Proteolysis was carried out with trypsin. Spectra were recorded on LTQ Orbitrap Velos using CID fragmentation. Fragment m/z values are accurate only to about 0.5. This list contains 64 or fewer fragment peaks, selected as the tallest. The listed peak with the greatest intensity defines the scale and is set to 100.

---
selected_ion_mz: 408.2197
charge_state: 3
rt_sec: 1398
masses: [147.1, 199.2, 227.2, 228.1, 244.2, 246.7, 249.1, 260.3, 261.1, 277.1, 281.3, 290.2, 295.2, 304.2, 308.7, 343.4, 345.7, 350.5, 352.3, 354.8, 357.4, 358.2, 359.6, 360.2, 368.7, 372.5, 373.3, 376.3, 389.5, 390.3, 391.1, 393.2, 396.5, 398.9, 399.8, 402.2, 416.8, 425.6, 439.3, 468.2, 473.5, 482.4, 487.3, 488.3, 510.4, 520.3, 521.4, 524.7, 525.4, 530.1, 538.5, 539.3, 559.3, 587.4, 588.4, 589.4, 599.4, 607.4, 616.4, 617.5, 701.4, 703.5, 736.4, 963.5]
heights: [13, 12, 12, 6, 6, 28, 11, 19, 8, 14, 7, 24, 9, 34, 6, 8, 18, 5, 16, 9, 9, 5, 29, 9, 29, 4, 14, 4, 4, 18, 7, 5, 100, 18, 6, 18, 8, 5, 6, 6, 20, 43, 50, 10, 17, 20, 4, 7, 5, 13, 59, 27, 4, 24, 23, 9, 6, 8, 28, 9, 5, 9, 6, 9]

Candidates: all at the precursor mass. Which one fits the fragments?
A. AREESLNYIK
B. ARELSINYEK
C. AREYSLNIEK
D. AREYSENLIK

D, AREYSENLIK.

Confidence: 0.99
What each peak is: 147.1 y1 | 244.2 y4^2+ | 260.3 y2 | 295.2 b5-18^2+ | 304.2 b5^2+ | 308.7 y5^2+ | 352.3 y6^2+ | 368.7 b6^2+ | 373.3 y3 | 402.2 parent-18^3+ | 416.8 b7-18^2+ | 425.6 b7^2+ | 482.4 b8^2+ | 487.3 y4 | 488.3 y4 iso1 | 520.3 b4 | 521.4 b4 iso1 | 538.5 b9^2+ | 599.4 y5-17 | 607.4 b5 | 616.4 y5 | 617.5 y5 iso1 | 703.5 y6 | 736.4 b6 | 963.5 b8